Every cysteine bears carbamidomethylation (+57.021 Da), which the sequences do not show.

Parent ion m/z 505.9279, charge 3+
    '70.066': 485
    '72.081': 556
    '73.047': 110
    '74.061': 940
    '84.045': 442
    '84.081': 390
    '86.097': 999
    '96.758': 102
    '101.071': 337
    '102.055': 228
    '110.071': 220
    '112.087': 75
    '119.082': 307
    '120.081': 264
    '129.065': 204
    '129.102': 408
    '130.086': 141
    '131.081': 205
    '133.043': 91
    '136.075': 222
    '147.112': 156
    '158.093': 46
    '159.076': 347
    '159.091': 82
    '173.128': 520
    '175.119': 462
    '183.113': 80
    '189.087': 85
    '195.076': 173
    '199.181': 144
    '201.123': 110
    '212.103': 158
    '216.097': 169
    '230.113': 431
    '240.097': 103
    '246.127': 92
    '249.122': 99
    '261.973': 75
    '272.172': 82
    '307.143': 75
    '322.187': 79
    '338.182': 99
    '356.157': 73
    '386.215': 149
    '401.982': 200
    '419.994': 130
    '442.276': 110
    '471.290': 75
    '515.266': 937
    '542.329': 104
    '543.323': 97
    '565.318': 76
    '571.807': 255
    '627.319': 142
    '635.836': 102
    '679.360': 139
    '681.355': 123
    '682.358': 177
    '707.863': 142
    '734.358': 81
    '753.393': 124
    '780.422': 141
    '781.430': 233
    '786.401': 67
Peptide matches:
  TGSQLPNMEINRR [near certain, 99%]
PTMs: none
Calculated monoisotopic mass: 1514.7624 Da
Error: -0.3 ppm
Share of listed intensity explained: 44%
Cleavages seen: 6 of 12
Fragment matches:
70.07: Imm-P
74.06: a1
84.05: Imm-E-H2O
86.10: Imm-L/I
101.07: Imm-Q
102.06: Imm-E
112.09: Imm-R-NH3
131.08: a2
158.09: y1-NH3
159.08: b2
175.12: y1
356.16: b4-H2O
515.27: y8++
571.81: y9++
627.32: y10-NH3++
635.84: y10++
707.86: y12++

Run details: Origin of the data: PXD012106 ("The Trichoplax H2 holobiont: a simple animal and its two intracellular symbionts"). This sample is of Trichoplax sp. H2 origin. Sample details: material: whole animals. enzyme=trypsin. The instrument was Q Exactive, and the fragmentation method was HCD.